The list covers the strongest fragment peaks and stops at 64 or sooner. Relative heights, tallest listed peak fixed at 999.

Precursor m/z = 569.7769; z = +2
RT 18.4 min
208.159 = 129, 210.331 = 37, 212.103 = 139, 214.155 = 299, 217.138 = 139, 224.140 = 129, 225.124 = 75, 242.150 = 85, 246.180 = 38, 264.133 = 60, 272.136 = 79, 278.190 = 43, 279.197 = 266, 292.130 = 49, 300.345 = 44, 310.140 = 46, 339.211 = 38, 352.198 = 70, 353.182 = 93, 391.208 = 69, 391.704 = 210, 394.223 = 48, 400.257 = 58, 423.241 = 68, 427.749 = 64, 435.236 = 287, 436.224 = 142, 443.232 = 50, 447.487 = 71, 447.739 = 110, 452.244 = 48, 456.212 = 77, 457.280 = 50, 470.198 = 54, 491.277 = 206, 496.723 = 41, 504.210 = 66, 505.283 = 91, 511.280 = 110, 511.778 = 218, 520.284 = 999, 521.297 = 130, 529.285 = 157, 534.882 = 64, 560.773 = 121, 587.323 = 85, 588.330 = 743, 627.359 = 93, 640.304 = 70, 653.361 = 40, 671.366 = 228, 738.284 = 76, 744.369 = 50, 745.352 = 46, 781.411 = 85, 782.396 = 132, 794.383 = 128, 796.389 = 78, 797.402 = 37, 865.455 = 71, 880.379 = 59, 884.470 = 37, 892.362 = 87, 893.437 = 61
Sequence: QIQT[Phospho]PPDAGK[Label:2H(4)]
Match confidence: 99%
Formula: C45H72[2H]4N13O19P; Monoisotopic mass: 1137.5369 Da; Explained intensity: 34%; Cleavages seen: 6 of 9; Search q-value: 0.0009; Order not fixed by the main ion series: Q1-I2, Q3-T4, G9-K10
Fragment annotation: 588.330 [y6], 214.155 [a2], 279.197 [y3], 671.366 [y7-H3PO4], 491.277 [y5], 208.159 [y2], 224.140 [b2-H2O], 560.773 [precursor-H2O++], 353.182 [b3-NH3], 242.150 [b2], 225.124 [b2-NH3], 352.198 [b3-H2O], 880.379 [y8-NH3], 394.223 [y4], 310.140 [int(PPD)]

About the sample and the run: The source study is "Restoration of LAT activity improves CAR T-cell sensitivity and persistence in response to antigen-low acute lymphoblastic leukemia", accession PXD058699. The sample was obtained from Homo sapiens. Proteins were digested with trypsin. Mass spectrometer: Q Exactive HF-X. Fragmentation method: HCD.